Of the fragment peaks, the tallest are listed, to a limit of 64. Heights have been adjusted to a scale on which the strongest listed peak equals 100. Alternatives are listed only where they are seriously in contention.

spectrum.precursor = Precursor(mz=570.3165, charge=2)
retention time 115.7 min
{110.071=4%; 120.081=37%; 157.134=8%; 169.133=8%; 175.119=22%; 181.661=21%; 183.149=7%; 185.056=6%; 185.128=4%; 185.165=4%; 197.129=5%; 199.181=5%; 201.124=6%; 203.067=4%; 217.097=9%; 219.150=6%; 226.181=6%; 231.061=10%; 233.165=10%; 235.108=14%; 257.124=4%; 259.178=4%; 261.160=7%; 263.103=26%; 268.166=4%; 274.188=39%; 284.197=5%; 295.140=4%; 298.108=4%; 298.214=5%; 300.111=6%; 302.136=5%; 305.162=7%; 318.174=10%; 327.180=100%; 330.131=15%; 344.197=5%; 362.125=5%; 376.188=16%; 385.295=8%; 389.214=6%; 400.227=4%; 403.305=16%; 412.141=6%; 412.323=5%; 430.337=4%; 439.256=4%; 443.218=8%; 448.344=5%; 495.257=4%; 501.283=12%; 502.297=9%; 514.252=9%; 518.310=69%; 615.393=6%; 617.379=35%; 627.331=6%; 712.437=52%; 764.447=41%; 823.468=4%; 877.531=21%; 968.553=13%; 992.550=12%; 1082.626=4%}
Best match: FDLFVPVFR, probability 99%
Mods: none
Theoretical neutral mass: 1138.6175 Da
Matched intensity: 38%
Species: Mycobacterium tuberculosis
Order taken from the database: P6-F8
Matched peaks:
{110.071=4% = n/a; 120.081=37% = immonium F; 157.134=8% = n/a; 169.133=8% = n/a; 175.119=22% = y1; 181.661=21% = n/a; 183.149=7% = n/a; 185.056=6% = n/a; 185.128=4% = n/a; 185.165=4% = n/a; 197.129=5% = n/a; 199.181=5% = n/a; 201.124=6% = n/a; 203.067=4% = n/a; 217.097=9% = n/a; 219.150=6% = n/a; 226.181=6% = n/a; 231.061=10% = n/a; 233.165=10% = n/a; 235.108=14% = a2; 257.124=4% = n/a; 259.178=4% = n/a; 261.160=7% = n/a; 263.103=26% = b2; 268.166=4% = n/a; 274.188=39% = n/a; 284.197=5% = n/a; 295.140=4% = n/a; 298.108=4% = n/a; 298.214=5% = n/a; 300.111=6% = n/a; 302.136=5% = n/a; 305.162=7% = y2-NH3; 318.174=10% = n/a; 327.180=100% = n/a; 330.131=15% = n/a; 344.197=5% = FVP internal; 362.125=5% = n/a; 376.188=16% = b3; 385.295=8% = n/a; 389.214=6% = n/a; 400.227=4% = n/a; 403.305=16% = n/a; 412.141=6% = n/a; 412.323=5% = n/a; 430.337=4% = n/a; 439.256=4% = n/a; 443.218=8% = n/a; 448.344=5% = n/a; 495.257=4% = n/a; 501.283=12% = y4-NH3; 502.297=9% = n/a; 514.252=9% = n/a; 518.310=69% = y4; 615.393=6% = n/a; 617.379=35% = y5; 627.331=6% = n/a; 712.437=52% = n/a; 764.447=41% = y6; 823.468=4% = n/a; 877.531=21% = y7; 968.553=13% = n/a; 992.550=12% = y8; 1082.626=4% = n/a}
Another precursor seems to contribute: DDVLAILGAQPLIDVR, 3+, precursor 569.99. Ions: b2 231.061, y2 274.188, b3 330.131, y3 389.214, b4 443.218, y4 502.297, b5 514.252, b6 627.331, y6 712.437, y9 968.553

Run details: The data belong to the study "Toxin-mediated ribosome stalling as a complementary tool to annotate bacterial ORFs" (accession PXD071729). The sample derives from Mycobacterium tuberculosis H37Rv. Enzyme: trypsin. Instrument of acquisition: Orbitrap Eclipse.